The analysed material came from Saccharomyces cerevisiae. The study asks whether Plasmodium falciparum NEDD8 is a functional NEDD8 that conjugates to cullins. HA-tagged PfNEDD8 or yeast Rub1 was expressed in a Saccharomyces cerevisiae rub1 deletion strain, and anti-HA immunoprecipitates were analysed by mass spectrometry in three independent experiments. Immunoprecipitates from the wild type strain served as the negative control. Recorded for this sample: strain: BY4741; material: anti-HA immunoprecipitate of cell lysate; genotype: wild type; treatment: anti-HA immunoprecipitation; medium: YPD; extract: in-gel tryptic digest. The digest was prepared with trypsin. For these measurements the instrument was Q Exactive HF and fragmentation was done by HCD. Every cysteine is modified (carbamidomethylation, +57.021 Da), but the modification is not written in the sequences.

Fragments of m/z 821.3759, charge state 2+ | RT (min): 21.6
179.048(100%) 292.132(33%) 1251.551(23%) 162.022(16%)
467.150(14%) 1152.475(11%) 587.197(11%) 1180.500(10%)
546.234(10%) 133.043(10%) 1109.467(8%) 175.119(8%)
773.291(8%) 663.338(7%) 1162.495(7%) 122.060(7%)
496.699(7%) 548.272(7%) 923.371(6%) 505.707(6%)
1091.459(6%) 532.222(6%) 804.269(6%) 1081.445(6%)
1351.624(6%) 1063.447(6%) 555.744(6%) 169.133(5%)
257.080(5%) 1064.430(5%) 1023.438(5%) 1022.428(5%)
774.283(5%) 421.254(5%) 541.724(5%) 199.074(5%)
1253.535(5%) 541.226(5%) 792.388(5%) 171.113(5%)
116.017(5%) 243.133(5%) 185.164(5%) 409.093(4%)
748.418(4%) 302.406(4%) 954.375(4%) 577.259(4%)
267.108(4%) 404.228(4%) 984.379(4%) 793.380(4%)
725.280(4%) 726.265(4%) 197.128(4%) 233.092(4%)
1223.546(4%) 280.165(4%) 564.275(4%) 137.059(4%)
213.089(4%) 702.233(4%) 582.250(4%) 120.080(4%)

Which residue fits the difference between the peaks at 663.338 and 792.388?
Measured gap 129.050 versus residue mass 129.043: a match to glutamate (E).

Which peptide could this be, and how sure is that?
VPTVEHEDDSAAVIC 0.99

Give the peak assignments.
133.043 [C(cam) immonium]; 169.133 [a2]; 171.113 [AV internal]; 179.048 [y1]; 197.128 [b2]; 267.108 [EH internal]; 280.165 [b3-H2O]; 292.132 [y2]; 546.234 [b10-H2O++]; 564.275 [PTVEH internal]; 663.338 [b6]; 792.388 [b7]; 1022.428 [b9]; 1023.438 [b9 M+1]; 1091.459 [b10-H2O]; 1109.467 [b10]; 1162.495 [b11-H2O]; 1180.500 [b11]; 1223.546 [a12]; 1251.551 [b12]

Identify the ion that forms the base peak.
For m/z 179.048, the assignment is y1: the last residue (C), charge 1+.

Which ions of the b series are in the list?
b2, b6, b7, b9, b10, b11 and b12.

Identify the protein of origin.
ATP-dependent 6-phosphofructokinase subunit alpha (PFK1, P16861), residues 914 to 928.